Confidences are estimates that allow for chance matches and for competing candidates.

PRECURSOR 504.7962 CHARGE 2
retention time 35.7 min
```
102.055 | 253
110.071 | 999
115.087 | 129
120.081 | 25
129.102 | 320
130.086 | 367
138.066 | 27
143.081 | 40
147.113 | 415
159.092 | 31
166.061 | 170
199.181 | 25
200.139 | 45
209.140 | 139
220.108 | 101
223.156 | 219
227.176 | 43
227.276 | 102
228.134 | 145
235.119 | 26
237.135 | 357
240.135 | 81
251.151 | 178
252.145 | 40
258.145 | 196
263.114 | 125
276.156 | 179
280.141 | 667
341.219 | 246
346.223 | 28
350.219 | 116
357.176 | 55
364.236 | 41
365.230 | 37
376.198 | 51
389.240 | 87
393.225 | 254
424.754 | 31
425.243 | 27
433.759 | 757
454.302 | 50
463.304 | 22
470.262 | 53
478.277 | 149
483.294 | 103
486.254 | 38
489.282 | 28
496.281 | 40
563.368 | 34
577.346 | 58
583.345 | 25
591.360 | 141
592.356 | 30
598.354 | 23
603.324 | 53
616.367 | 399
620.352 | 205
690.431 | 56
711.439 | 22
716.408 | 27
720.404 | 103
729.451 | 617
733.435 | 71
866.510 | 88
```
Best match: (+43.01)-VHIINLEK, favoured, 80%
Interpreted peaks: 110.07 -> H immonium | 433.76 -> y7²⁺ | 280.14 -> b2 | 729.45 -> y6 | 147.11 -> y1 | 616.37 -> y5 | 130.09 -> y1-NH3 | 129.10 -> y1-H2O | 393.23 -> b3 | 102.06 -> E immonium | 341.22 -> IIN internal | 223.16 -> HI-CO internal | 620.35 -> b5 | 258.15 -> y2-H2O | 276.16 -> y2 | 251.15 -> HI internal | 478.28 -> HIIN internal | 228.13 -> IN internal | 115.09 -> a1 | 866.51 -> y7 | 389.24 -> y3 | 733.44 -> b6 | 357.18 -> NLE internal | 470.26 -> INLE internal | 603.32 -> b5-NH3 | 454.30 -> IINL internal | 200.14 -> IN-CO internal | 227.18 -> II internal | 364.24 -> HII internal | 496.28 -> p-NH3²⁺ | 143.08 -> b1 | 252.15 -> y4²⁺ | 486.25 -> y4-NH3 | 365.23 -> y6²⁺ | 424.75 -> y7-H2O²⁺ | 592.36 -> a5 | 425.24 -> y7-NH3²⁺ | 716.41 -> b6-NH3 | 199.18 -> II-CO internal | 598.35 -> y5-H2O | 711.44 -> y6-H2O

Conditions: Cleaved with trypsin. Fragment ions were generated by HCD.